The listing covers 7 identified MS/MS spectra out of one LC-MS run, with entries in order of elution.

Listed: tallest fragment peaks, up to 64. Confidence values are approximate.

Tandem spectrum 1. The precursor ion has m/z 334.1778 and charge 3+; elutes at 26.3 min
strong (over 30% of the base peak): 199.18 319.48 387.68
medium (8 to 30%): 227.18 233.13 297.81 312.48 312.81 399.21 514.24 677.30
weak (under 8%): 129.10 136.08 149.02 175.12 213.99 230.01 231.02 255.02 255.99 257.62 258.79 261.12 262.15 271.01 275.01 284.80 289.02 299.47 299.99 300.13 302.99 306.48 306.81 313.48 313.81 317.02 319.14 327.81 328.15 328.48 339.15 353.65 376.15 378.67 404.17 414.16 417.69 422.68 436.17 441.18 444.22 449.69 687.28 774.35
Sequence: ILPYDHSR
Estimated confidence: almost certain, 99%
Theoretical neutral mass: 999.5138 Da | Error: -2.2 ppm
Assignments:
175.12,y1
262.15,y2
399.21,y3
514.24,y4
257.62,y4++
677.30,y5
339.15,y5++
774.35,y6
387.68,y6++
258.79,y6+++
444.22,y7++
227.18,b2
378.67,y6-H2O++
199.18,a2
233.13,internal-PY-CO
261.12,internal-PY
376.15,internal-PYD
136.08,imm(Y)

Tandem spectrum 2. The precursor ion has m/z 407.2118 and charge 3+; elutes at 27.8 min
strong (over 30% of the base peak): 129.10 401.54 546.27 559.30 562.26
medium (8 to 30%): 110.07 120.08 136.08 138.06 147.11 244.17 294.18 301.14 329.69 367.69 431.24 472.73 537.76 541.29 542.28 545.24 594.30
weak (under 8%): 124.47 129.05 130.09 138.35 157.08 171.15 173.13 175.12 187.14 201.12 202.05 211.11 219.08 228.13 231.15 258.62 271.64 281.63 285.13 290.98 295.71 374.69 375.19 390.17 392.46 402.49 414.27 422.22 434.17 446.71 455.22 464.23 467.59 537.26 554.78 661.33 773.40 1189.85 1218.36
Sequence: KFGNDVQHFK
Estimated confidence: almost certain, 99%
Theoretical neutral mass: 1218.6146 Da | Error: -0.8 ppm
Assignments:
147.11,y1
294.18,y2
431.24,y3
559.30,y4
329.69,y5++
773.40,y6
472.73,y8++
546.27,y9++
562.26,b5
281.63,b5++
661.33,b6
537.26,b9++
129.10,y1-H2O
130.09,y1-NH3
541.29,y4-H2O
542.28,y4-NH3
271.64,y4-NH3++
537.76,y9-NH3++
545.24,b5-NH3
455.22,b8-NH3++
401.54,parent-NH3+++
228.13,internal-VQ
285.13,internal-HF
434.17,internal-FGND
110.07,imm(H)
120.08,imm(F)

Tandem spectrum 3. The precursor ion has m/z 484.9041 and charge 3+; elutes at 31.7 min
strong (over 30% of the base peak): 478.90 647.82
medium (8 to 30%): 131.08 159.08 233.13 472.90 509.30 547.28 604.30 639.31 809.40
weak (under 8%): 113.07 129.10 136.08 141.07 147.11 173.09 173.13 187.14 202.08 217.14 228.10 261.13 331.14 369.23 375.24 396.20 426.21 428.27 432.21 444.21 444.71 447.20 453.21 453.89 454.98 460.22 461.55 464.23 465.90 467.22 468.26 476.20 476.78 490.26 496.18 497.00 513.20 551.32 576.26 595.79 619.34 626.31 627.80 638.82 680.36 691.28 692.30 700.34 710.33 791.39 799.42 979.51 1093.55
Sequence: GTSNNGLEEEFKK
Estimated confidence: almost certain, 99%
Theoretical neutral mass: 1451.6892 Da | Error: +0.8 ppm
Assignments:
147.11,y1
551.32,y4
680.36,y5
809.40,y6
979.51,y8
490.26,y8++
1093.55,y9
547.28,y9++
604.30,y10++
647.82,y11++
432.21,y11+++
465.90,y12+++
159.08,b2
129.10,y1-H2O
791.39,y6-H2O
396.20,y6-H2O++
595.79,y10-NH3++
638.82,y11-H2O++
639.31,y11-NH3++
141.07,b2-H2O
228.10,b3-H2O
513.20,b6-H2O
131.08,a2
478.90,parent-H2O+++
202.08,internal-SN

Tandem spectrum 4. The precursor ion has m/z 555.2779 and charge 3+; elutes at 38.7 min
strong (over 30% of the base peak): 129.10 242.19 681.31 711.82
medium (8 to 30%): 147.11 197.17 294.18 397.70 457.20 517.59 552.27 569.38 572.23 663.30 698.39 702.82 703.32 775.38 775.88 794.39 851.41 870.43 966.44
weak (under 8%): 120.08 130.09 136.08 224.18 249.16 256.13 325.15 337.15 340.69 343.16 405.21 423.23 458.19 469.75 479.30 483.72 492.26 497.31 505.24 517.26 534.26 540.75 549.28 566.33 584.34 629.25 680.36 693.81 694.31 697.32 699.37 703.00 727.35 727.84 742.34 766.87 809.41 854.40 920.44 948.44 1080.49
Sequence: KIPGTSNN[Deamidated]GLEEEFK
Estimated confidence: almost certain, 99%
Theoretical neutral mass: 1662.8101 Da | Error: +1.1 ppm
Assignments:
147.11,y1
294.18,y2
423.23,y3
552.27,y4
681.31,y5
794.39,y6
397.70,y6++
851.41,y7
966.44,y8
483.72,y8++
1080.49,y9
540.75,y9++
663.30,y12++
711.82,y13++
242.19,b2
497.31,b5
249.16,b5++
584.34,b6
698.39,b7
870.43,b9
492.26,b10++
129.10,y1-H2O
130.09,y1-NH3
405.21,y3-H2O
534.26,y4-H2O
948.44,y8-H2O
702.82,y13-H2O++
703.32,y13-NH3++
224.18,b2-H2O
479.30,b5-H2O
566.33,b6-H2O
340.69,b7-H2O++
549.28,parent-H2O+++
256.13,internal-PGT
343.16,internal-PGTS
457.20,internal-PGTSN
572.23,internal-PGTSNN[Deamidated]
120.08,imm(F)

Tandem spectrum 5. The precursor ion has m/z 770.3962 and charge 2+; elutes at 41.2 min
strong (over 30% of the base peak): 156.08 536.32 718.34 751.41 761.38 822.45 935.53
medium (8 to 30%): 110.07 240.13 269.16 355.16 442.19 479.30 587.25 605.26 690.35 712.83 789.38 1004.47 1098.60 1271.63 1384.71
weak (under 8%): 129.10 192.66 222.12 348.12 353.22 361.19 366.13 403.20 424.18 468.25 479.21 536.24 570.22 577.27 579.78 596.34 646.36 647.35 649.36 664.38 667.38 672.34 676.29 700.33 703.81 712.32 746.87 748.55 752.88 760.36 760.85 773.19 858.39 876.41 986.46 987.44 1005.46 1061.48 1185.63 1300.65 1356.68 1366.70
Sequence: [Gln->pyro-Glu]-QKDSYIASQGPLLH
Estimated confidence: almost certain, 99%
Theoretical neutral mass: 1538.7729 Da | Error: +3.2 ppm
Assignments:
156.08,y1
269.16,y2
479.30,y4
536.32,y5
664.38,y6
751.41,y7
822.45,y8
935.53,y9
1098.60,y10
1185.63,y11
1300.65,y12
240.13,b2
355.16,b3
442.19,b4
605.26,b5
718.34,b6
789.38,b7
876.41,b8
1004.47,b9
1061.48,b10
1271.63,b12
1384.71,b13
647.35,y6-NH3
222.12,b2-H2O
424.18,b4-H2O
587.25,b5-H2O
700.33,b6-H2O
986.46,b9-H2O
987.44,b9-NH3
1366.70,b13-H2O
577.27,a5
690.35,a6
761.38,a7
348.12,internal-DSY-H2O
366.13,internal-DSY
479.21,internal-DSYI
110.07,imm(H)

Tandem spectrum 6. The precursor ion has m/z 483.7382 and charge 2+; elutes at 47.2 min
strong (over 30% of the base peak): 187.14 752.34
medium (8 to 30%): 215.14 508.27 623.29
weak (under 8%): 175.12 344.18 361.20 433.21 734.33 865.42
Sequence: TIEDFWR
Estimated confidence: almost certain, 99%
Theoretical neutral mass: 965.4607 Da | Error: +1.2 ppm
Assignments:
175.12,y1
361.20,y2
508.27,y3
623.29,y4
752.34,y5
865.42,y6
433.21,y6++
215.14,b2
734.33,y5-H2O
187.14,a2

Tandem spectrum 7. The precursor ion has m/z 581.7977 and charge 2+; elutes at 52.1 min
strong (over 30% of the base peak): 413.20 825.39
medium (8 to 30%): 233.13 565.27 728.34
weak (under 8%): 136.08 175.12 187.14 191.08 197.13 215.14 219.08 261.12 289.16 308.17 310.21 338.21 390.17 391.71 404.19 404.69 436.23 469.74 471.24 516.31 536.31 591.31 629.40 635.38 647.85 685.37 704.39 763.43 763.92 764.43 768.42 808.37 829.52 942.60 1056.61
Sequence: [Gln->pyro-Glu]-QIIPYEFNR
Estimated confidence: almost certain, 99%
Theoretical neutral mass: 1161.5819 Da | Error: -0.9 ppm
Assignments:
175.12,y1
289.16,y2
436.23,y3
565.27,y4
728.34,y5
825.39,y6
413.20,y6++
469.74,y7++
338.21,b3
808.37,y6-NH3
404.19,y6-H2O++
404.69,y6-NH3++
197.13,a2
310.21,a3
233.13,internal-PY-CO
261.12,internal-PY
390.17,internal-PYE
136.08,imm(Y)

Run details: The analysed material came from Homo sapiens. Which fragmentation method? HCD.